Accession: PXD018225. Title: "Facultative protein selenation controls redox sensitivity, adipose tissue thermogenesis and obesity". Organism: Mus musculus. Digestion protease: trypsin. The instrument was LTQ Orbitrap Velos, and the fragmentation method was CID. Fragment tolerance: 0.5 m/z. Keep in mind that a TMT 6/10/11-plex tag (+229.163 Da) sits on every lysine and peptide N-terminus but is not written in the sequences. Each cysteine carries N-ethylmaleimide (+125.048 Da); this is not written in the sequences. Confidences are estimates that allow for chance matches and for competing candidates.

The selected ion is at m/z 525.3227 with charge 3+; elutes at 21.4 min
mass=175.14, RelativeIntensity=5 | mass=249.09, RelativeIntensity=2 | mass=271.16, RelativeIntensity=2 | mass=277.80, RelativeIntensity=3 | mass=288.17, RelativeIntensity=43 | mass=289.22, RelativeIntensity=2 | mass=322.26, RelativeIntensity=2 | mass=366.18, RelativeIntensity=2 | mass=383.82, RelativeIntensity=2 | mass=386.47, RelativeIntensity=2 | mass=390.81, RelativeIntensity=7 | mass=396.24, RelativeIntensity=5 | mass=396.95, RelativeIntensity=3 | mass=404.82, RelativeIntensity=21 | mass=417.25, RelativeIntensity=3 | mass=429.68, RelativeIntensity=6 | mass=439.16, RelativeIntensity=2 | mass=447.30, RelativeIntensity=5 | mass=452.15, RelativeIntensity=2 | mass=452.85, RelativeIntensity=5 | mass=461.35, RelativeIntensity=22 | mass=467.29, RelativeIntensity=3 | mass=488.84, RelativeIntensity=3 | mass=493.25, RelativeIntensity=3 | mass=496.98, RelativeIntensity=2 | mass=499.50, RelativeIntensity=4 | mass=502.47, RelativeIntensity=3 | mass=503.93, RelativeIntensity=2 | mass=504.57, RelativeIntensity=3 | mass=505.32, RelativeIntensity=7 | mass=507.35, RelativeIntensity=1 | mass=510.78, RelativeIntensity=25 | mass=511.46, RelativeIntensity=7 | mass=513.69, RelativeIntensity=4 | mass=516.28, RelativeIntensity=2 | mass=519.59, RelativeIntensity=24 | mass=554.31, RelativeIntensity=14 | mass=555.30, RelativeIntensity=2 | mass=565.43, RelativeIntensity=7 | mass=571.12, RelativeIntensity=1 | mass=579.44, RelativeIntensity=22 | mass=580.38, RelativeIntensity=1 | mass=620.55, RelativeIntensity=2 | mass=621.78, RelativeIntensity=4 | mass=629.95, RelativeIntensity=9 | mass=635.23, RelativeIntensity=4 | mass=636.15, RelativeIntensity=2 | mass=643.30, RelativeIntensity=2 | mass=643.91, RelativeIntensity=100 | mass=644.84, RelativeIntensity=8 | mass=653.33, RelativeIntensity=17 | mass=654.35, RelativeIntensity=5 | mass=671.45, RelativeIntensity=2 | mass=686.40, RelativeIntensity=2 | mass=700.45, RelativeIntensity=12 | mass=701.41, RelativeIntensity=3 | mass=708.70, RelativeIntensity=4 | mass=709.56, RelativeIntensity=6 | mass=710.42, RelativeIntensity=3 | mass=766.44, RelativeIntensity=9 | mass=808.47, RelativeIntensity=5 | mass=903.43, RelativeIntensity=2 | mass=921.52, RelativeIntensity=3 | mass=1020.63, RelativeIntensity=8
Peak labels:
643.91  b9^2
288.17  y2
510.78  b7^2
519.59  prec-18^3
579.44  b8^2
461.35  b6^2
404.82  b5^2
653.33  y5
554.31  y4
700.45  b10^2
766.44  y6
1020.63  b7
808.47  b5
175.14  y1
417.25  y3
921.52  b6
271.16  y2-17
555.30  y4 isotope
383.82  y6^2
671.45  b4
Matches:
  RITAHLVHELR 0.99
Mods: only the fixed ones; Molecular formula: C67[13C]4H121N22[15N]O17; Precursor error: +3.0 ppm; Explained intensity: 68%; Bond coverage: 7 of 10; Protein's organism: Mus musculus; Cleavage: one end was not made by the enzyme; Residues whose order the peaks leave open: R1-A4